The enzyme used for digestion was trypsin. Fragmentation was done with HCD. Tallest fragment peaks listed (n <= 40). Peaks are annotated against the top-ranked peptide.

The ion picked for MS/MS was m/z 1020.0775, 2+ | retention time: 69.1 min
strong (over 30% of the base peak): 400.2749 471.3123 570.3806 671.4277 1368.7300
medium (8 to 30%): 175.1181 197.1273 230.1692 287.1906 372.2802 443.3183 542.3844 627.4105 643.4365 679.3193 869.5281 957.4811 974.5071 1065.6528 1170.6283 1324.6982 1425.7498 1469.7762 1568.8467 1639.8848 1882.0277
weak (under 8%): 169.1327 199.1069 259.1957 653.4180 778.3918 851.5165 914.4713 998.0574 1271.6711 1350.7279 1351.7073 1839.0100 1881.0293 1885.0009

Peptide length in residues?
It contains 18 residues.

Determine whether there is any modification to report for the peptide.
Reportable modification: yes; a TMT 6/10/11-plex tag on the N-terminus.

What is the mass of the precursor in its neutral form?
It is 2038.140 Da, since (m/z − 1.00728) × 2 gives that value.

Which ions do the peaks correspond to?
175.1181 = y1 | 679.3193 = y6 | 778.3918 = y7 | 974.5071 = y9 | 1170.6283 = y11 | 1271.6711 = y12 | 1368.7300 = y13 | 1469.7762 = y14 | 1568.8467 = y15 | 1639.8848 = y16 | 287.1906 = b1 | 400.2749 = b2 | 471.3123 = b3 | 570.3806 = b4 | 671.4277 = b5 | 869.5281 = b7 | 1065.6528 = b9 | 957.4811 = y9-NH3 | 1350.7279 = y13-H2O | 1351.7073 = y13-NH3 | 653.4180 = b5-H2O | 851.5165 = b7-H2O | 259.1957 = a1 | 372.2802 = a2 | 443.3183 = a3 | 542.3844 = a4 | 643.4365 = a5 | 169.1327 = internal-PV-CO | 197.1273 = internal-PV | 199.1069 = internal-TP | 230.1692 = tag ion

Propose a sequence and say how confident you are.
(tmt)-GLAVTPTPVPVVGSQMTR
Confidence: almost certain, 99%
Lower-ranked matches: n/a

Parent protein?
Splicing factor U2AF 65 kDa subunit (U2AF2, P26368, Homo sapiens), residues 129 to 146; it is shared, with other genes numbering 1.